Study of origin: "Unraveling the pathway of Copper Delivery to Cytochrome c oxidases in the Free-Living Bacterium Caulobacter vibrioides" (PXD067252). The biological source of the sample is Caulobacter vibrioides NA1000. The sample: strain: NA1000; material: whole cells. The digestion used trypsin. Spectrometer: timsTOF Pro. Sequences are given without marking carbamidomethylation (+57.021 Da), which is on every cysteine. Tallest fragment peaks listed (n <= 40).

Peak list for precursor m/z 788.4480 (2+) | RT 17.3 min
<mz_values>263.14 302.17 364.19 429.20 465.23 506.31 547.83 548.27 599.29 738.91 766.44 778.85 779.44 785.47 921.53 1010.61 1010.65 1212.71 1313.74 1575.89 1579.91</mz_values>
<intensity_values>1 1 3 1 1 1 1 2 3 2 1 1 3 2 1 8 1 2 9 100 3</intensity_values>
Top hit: VYTTTPKKPNSALR
Estimated confidence: 0.90
Molecular formula: C70H118N20O21
Error: +2.2 ppm
Intensity explained: 90%
Bond coverage: 6 of 13
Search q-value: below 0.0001
Protein: Small ribosomal subunit protein uS12 (rpsL, B8H416)
Organism: Caulobacter vibrioides
Observed mass: 1574.881 Da
Annotation:
785.47 y7
1010.61 y9
1212.71 y11
1313.74 y12
738.91 y13^2+
263.14 b2
364.19 b3
465.23 b4
547.83 y10-NH3^2+
548.27 b5-H2O
779.44 p-H2O^2+
1575.89 p